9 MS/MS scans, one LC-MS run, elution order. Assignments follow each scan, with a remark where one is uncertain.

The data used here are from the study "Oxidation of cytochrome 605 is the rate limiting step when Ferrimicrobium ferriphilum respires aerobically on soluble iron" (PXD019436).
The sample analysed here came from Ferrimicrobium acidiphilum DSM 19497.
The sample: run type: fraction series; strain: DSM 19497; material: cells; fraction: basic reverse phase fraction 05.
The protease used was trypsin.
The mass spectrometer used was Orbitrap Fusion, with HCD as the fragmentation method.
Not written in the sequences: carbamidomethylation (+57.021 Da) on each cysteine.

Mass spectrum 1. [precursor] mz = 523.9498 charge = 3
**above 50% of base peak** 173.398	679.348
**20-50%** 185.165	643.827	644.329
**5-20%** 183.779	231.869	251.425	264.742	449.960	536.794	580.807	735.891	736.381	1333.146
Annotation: [(643.827, "y12(2+)"), (679.348, "y13(2+) +A"), (735.891, "y14(2+) +L"), (185.165, "a2")]
ID: VLAGTQSPEAGEVRR
Posterior probability: 0.60
Alternative assignments: something unlisted (0.40)
Measured neutral mass: 1568.828 Da

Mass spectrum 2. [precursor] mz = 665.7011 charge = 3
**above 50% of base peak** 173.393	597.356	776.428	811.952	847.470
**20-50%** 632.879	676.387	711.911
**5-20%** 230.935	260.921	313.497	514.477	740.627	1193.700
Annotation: [(1193.700, "y11"), (597.356, "y11(2+)"), (632.879, "y12(2+) +A"), (676.387, "y13(2+) +S"), (711.911, "y14(2+) +A"), (776.428, "y15(2+) +E"), (811.952, "y16(2+) +A"), (847.470, "y17(2+) +A")]
ID: TSIAAEASAPPPEKVAAKTR
Posterior probability: 0.90
Mass error: +0.9 ppm; From protein: Putative ABC transporter-binding protein (FEAC_27220, A0A0D8FQH5); Protein positions: 375-394; Species: Ferrimicrobium acidiphilum; Measured neutral mass: 1994.081 Da; Stretches of unproven order: T1-I3, P10-R20

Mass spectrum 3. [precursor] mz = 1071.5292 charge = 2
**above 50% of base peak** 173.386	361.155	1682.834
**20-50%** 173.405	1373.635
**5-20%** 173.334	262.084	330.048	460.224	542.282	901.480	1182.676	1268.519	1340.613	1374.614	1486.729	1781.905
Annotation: [(901.480, "y8"), (1373.635, "y12"), (1486.729, "y13 +I"), (1682.834, "y15 +PV"), (1781.905, "y16 +V"), (262.084, "b2 +M[+15.9949]N"), (361.155, "b3 +V"), (460.224, "b4 +V")]
ID: M[+15.9949]NVVPVINENDAVANEEIR
Posterior probability: 0.90
Mass error: +0.7 ppm; From protein: Glutamate 5-kinase (proB, A0A0D8FYY1); Protein positions: 125-143; Species: Ferrimicrobium acidiphilum; Measured neutral mass: 2141.044 Da; Stretches of unproven order: M1-N2, P5-V6, N8-D11, A12-R19

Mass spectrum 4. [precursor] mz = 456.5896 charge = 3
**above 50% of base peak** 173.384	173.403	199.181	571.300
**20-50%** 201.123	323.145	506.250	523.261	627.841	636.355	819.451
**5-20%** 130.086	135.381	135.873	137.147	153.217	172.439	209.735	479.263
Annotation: [(506.250, "y4"), (819.451, "y7 +SLL"), (571.300, "y11(2+)"), (627.841, "y12(2+) +I"), (636.355, "b7"), (130.086, "y1-NH3"), (199.181, "a2"), (201.123, "internal SL")]
ID: LIAGGHSLLPMMK
Posterior probability: 0.90
Mass error: +0.3 ppm; From protein: Carbon monoxide dehydrogenase medium chain (cutM2, A0A0D8FV11); Protein positions: 31-43; Species: Ferrimicrobium acidiphilum; Measured neutral mass: 1366.747 Da; Stretches of unproven order: A3-H6, P10-K13

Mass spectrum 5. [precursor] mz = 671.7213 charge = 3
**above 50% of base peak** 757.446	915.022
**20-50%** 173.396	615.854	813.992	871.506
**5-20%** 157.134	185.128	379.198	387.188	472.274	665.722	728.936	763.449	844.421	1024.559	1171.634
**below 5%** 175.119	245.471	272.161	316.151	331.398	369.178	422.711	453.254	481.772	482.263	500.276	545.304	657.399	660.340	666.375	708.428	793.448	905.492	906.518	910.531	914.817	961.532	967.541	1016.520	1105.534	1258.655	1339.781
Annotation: [(175.119, "y1 +R"), (615.854, "y10(2+)"), (728.936, "y12(2+) +LI"), (757.446, "y13(2+) +G"), (813.992, "y14(2+) +L"), (871.506, "y15(2+) +D"), (915.022, "y16(2+) +S"), (185.128, "b2 +AL"), (272.161, "b3 +S"), (387.188, "b4 +D"), (500.276, "b5 +L"), (967.541, "b10"), (906.518, "y16-NH3(2+)"), (369.178, "b4-H2O"), (482.263, "b5-H2O"), (157.134, "a2"), (472.274, "a5"), (665.722, "precursor-H2O(3+)"), (316.151, "internal LSD")]
ID: ALSDLGLIPSTLREPFKR
Posterior probability: 0.90
Mass error: +0.1 ppm; From protein: Leucine--tRNA ligase (leuS, A0A0D8FV22); Protein positions: 559-576; Species: Ferrimicrobium acidiphilum; Measured neutral mass: 2012.142 Da; Stretches of unproven order: A1-L2, P9-S10, T11-K17

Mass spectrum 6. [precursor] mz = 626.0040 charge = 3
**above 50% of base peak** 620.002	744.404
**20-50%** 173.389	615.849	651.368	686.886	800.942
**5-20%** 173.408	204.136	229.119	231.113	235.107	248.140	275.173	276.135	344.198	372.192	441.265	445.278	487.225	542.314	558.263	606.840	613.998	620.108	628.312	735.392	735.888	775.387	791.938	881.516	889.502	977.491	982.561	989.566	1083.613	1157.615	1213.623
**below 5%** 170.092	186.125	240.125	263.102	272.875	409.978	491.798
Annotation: [(204.136, "y2 +GK"), (275.173, "y3 +A"), (445.278, "y5 +GL"), (881.516, "y9"), (441.265, "y9(2+)"), (982.561, "y10 +T"), (1083.613, "y11 +T"), (542.314, "y11(2+)"), (615.849, "y12(2+) +F"), (651.368, "y13(2+) +A"), (686.886, "y14(2+) +A"), (744.404, "y15(2+) +D"), (800.942, "y16(2+) +I"), (276.135, "b2 +QF"), (186.125, "y2-H2O"), (606.840, "y12-H2O(2+)"), (735.392, "y15-H2O(2+)"), (735.888, "y15-NH3(2+)"), (791.938, "y16-H2O(2+)"), (372.192, "b3-NH3"), (487.225, "b4-NH3"), (558.263, "b5-NH3"), (628.312, "b6-H2O"), (775.387, "b7-H2O"), (248.140, "a2"), (620.002, "precursor-H2O(3+)"), (229.119, "internal ID")]
ID: QFIDAAFTTHSLVGLAGK
Posterior probability: 0.99
Mass error: +0.6 ppm; From protein: Ycf48-like protein (FEAC_01790, A0A0D8FZ06); Protein positions: 201-218; Species: Ferrimicrobium acidiphilum; Measured neutral mass: 1874.990 Da; Stretches of unproven order: Q1-F2, H10-V13, G14-L15, G17-K18

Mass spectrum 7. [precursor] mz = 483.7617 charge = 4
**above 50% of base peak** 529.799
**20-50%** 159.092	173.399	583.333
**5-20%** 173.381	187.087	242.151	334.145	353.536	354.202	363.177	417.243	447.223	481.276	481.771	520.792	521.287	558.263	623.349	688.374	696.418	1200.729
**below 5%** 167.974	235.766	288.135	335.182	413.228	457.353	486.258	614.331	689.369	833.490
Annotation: [(413.228, "y3 +THR"), (583.333, "y5 +GL"), (696.418, "y6 +L"), (833.490, "y7 +H"), (417.243, "y7(2+)"), (481.276, "y9(2+) +GA"), (529.799, "y10(2+) +P"), (353.536, "y10(3+)"), (242.151, "b2 +LQ"), (688.374, "b6"), (520.792, "y10-H2O(2+)"), (521.287, "y10-NH3(2+)"), (614.331, "y11-NH3(2+)"), (363.177, "internal PGAH"), (447.223, "internal LGEF"), (159.092, "immonium W")]
ID: LQLGEFWPGAHLGLTHR
Posterior probability: 0.99
Mass error: +0.6 ppm; From protein: Oxygen regulatory protein NreC (nreC2, A0A0D8FWN9); Protein positions: 143-159; Species: Ferrimicrobium acidiphilum; Measured neutral mass: 1931.018 Da; Stretches of unproven order: L1-Q2, L3-F6, G9-A10, G13-L14, T15-R17

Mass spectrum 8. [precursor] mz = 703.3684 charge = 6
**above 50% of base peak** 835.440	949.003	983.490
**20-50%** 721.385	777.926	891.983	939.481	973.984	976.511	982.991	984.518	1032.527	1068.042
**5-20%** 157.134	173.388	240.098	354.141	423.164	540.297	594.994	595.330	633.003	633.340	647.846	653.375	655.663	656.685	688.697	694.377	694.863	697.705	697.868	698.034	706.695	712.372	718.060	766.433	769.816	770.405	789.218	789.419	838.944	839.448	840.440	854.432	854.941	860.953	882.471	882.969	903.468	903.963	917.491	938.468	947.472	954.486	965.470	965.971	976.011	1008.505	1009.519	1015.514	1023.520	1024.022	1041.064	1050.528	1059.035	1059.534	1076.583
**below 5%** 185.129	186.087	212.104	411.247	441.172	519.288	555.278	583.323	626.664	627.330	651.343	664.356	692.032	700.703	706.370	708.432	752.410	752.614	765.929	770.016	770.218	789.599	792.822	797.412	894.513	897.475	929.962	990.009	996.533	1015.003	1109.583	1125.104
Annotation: [(411.247, "y3 +HVR"), (540.297, "y4 +E"), (653.375, "y5 +L"), (894.513, "y7 +QL"), (583.323, "y9(2+) +RD"), (647.846, "y10(2+) +E"), (721.385, "y11(2+) +F"), (777.926, "y12(2+) +I"), (835.440, "y13(2+) +D"), (891.983, "y14(2+) +L"), (594.994, "y14(3+)"), (949.003, "y15(2+) +N"), (633.003, "y15(3+)"), (984.518, "y16(2+) +A"), (656.685, "y16(3+)"), (1041.064, "y17(2+) +L"), (694.377, "y17(3+)"), (1076.583, "y18(2+) +A"), (718.060, "y18(3+)"), (947.472, "b18(2+)"), (982.991, "b19(2+) +A"), (655.663, "b19(3+)"), (1032.527, "b20(2+) +V"), (1068.042, "b21(2+) +A"), (712.372, "b21(3+)"), (882.969, "y14-H2O(2+)"), (976.011, "y16-NH3(2+)"), (240.098, "b2-H2O"), (354.141, "b3-H2O"), (441.172, "b4-H2O"), (1008.505, "b9-H2O"), (555.278, "b10-H2O(2+)"), (938.468, "b18-H2O(2+)"), (973.984, "b19-H2O(2+)"), (1023.520, "b20-H2O(2+)"), (1024.022, "b20-NH3(2+)"), (1059.035, "b21-H2O(2+)"), (1059.534, "b21-NH3(2+)"), (157.134, "internal AL-CO"), (185.129, "internal AL"), (186.087, "internal AN"), (595.330, "y14(3+) isotope"), (633.340, "y15(3+) isotope"), (976.511, "y16-NH3(2+) isotope"), (983.490, "b19(2+) isotope")]
ID: EQNSFLHGITFAGHPVSAAVALANLDIFERDQLLEHVR
Posterior probability: 0.90
Mass error: +0.1 ppm; From protein: L-lysine--8-amino-7-oxononanoate transaminase (bioK1, A0A0D8FYE0); Protein positions: 308-345; Species: Ferrimicrobium acidiphilum; Measured neutral mass: 4214.167 Da; Stretches of unproven order: E1-A18, R30-D31, Q32-L33, H36-R38

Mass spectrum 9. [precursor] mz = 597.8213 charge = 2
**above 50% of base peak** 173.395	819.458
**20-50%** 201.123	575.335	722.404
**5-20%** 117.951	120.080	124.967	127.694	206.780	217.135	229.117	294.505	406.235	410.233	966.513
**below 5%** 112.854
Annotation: [(575.335, "y5"), (722.404, "y6 +F"), (819.458, "y7 +P"), (410.233, "y7(2+)"), (966.513, "y8 +F"), (229.117, "b2 +DI"), (201.123, "a2"), (120.080, "immonium F")]
ID: DIFPFGVLMR
Posterior probability: 0.90
Mass error: +1.1 ppm; From protein: WYL domain-containing protein (FEAC_01730, A0A0D8FYD0); Protein positions: 181-190; Species: Ferrimicrobium acidiphilum; Measured neutral mass: 1193.628 Da; Stretches of unproven order: D1-I2, G6-R10